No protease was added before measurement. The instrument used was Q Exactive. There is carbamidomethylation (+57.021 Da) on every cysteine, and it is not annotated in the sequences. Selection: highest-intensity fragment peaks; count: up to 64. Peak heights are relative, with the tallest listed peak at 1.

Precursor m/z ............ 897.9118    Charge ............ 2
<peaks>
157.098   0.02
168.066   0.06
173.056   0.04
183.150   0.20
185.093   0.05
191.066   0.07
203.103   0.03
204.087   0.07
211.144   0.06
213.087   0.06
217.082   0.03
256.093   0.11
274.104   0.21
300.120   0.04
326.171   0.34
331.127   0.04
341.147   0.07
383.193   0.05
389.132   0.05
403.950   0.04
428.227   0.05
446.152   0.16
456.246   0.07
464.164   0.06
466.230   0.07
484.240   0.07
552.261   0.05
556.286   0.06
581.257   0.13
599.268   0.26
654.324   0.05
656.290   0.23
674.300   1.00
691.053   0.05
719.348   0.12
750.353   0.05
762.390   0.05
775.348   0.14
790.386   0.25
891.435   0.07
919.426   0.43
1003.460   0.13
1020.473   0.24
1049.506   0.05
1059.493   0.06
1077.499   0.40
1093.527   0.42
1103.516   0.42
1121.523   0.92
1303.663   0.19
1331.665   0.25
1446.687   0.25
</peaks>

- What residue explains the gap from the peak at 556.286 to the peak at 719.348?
  Peak-to-peak difference 163.062; matches tyrosine (Y), residue mass 163.063.

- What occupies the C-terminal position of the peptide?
  Glycine, written G.

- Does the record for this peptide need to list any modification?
  No, none to report.

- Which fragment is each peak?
  - 157.098: a(2)
- 173.056: y(2)-18
- 183.150: int PL-28
- 185.093: b(2)
- 191.066: y(2)
- 203.103: int TT
- 211.144: int PL
- 217.082: int TD
- 274.104: y(3)-18
- 326.171: int PLD
- 331.127: y(4)-18
- 383.193: int PLDG
- 389.132: int DGTD
- 428.227: b(4)
- 446.152: y(5)-18
- 464.164: y(5)
- 484.240: int PLDGT
- 552.261: b(10)-18(2+)
- 556.286: b(5)
- 599.268: int PLDGTD
- 656.290: y(7)-18
- 674.300: y(7)
- 719.348: b(6)
- 762.390: a(7)
- 775.348: y(8)
- 790.386: b(7)
- 891.435: a(8)
- 919.426: b(8)
- 1003.460: b(9)-17
- 1020.473: b(9)
- 1093.527: a(10)
- 1103.516: b(10)-18
- 1121.523: b(10)
- 1303.663: a(12)
- 1331.665: b(12)
- 1446.687: b(13)

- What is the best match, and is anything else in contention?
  {"SPSRQYAETTPLDGTDG": "very high"}

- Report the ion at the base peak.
  m/z 674.300 is identified as y(7), representing the last 7 residues (PLDGTDG), charge 1+.

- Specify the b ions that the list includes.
  b2, b4, b5, b6, b7, b8, b9, b10, b12 and b13.

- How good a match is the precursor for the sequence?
  Compared with the calculated m/z (897.9107), the error amounts to +1.3 ppm.